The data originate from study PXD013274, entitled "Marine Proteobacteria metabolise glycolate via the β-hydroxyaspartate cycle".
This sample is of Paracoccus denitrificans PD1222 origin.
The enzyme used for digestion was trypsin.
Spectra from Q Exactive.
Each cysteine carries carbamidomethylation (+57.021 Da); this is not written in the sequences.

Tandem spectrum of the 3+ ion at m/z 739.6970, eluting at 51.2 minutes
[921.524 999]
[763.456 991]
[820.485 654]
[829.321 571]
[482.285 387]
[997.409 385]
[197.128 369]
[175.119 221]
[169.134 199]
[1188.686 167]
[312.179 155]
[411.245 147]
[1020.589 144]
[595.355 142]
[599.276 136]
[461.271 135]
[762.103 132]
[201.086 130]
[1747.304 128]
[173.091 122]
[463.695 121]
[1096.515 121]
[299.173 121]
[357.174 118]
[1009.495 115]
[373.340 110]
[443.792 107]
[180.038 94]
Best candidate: AEPVGTEDDDPAVTGPALAVHR (prob. 90%)
Modified residues: none; Chemical formula: C94H149N27O35; Mass error: -0.8 ppm; Bonds covered: 10 of 21; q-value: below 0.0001; Protein: 5'-Nucleotidase domain protein (Pden_1811, A1B314); Residues: 324-345; Protein's organism: Paracoccus denitrificans; Measured neutral mass: 2216.069 Da; Order not fixed by the main ion series: A1-E2, P3-D10, P11-A12, P16-L18
Explained peaks:
- y1+, 175.119
- y2+, 312.179
- y3+, 411.245
- y4+, 482.285
- y7+, 763.456
- y8+, 820.485
- y9+, 921.524
- y9++, 461.271
- y10+, 1020.589
- y12+, 1188.686
- b2+, 201.086
- a2+, 173.091
- internal PV-CO, 169.134
- internal PV, 197.128